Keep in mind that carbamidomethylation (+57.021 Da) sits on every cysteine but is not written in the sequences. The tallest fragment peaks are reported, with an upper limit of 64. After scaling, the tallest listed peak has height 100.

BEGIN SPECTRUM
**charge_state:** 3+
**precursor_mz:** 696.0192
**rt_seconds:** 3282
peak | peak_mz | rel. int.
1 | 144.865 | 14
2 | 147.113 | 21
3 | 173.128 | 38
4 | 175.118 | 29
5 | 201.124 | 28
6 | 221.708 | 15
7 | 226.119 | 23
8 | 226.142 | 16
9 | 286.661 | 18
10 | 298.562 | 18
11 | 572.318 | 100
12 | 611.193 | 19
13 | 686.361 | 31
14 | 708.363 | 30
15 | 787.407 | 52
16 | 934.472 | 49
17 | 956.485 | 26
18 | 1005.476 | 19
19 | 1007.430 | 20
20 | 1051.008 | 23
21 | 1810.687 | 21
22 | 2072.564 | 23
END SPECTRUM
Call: ILEHNTPEAFFTNPQTAR (confidence 90%)
Formula: C93H140N26O29
Calculated mass: 2085.0280 Da
Mass error: +3.7 ppm
Matched intensity: 52%
Backbone bonds with an ion: 6 of 17
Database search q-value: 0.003
Order not shown by the fragments: I1-T6, P7-E8, A9-F11, P14-A17
Annotation:
- y1, 175.118
- int PQ, 226.119
- y5^2, 286.661
- y5, 572.318
- y6, 686.361
- b6, 708.363
- y7, 787.407
- b8, 934.472

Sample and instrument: Proteins were proteolysed with trypsin. Acquisition details: instrument Q Exactive, fragmentation HCD.